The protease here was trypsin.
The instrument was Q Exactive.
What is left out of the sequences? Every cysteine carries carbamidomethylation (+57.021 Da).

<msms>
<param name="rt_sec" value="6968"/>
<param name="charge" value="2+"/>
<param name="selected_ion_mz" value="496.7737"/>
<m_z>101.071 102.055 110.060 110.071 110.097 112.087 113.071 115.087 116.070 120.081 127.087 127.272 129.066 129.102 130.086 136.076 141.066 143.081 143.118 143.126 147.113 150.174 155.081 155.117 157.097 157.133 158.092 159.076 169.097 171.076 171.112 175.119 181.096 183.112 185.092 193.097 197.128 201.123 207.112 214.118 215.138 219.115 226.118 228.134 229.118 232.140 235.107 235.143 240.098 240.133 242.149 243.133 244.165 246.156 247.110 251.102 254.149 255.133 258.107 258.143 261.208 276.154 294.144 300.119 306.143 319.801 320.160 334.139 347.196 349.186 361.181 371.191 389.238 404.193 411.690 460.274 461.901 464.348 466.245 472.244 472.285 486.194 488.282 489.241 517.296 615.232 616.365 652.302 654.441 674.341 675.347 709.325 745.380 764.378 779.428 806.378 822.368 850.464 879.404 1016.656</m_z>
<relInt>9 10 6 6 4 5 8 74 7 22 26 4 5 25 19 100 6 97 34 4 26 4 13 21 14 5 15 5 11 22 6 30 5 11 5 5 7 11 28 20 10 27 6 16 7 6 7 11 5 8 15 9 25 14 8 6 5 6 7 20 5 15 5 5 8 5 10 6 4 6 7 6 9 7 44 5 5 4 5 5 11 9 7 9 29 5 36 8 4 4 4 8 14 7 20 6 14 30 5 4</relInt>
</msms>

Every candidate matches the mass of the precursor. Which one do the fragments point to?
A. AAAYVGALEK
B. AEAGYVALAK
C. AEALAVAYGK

Best fit: A
Matched b and y ion counts: 10 for A, 1 for B and 1 for C.

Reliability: 99%
Fragment assignments: [(147.113, "y1+"), (276.154, "y2+"), (389.238, "y3+"), (460.274, "y4+"), (517.296, "y5+"), (616.365, "y6+"), (779.428, "y7+"), (850.464, "y8+"), (143.081, "b2+"), (214.118, "b3+"), (129.102, "y1-H2O+"), (130.086, "y1-NH3+"), (258.143, "y2-H2O+"), (115.087, "a2+"), (228.134, "int(VGA)"), (242.149, "int(GAL)"), (306.143, "int(AAY)"), (320.160, "int(YVG)"), (371.191, "int(GALE)"), (102.055, "E immonium"), (136.076, "Y immonium")]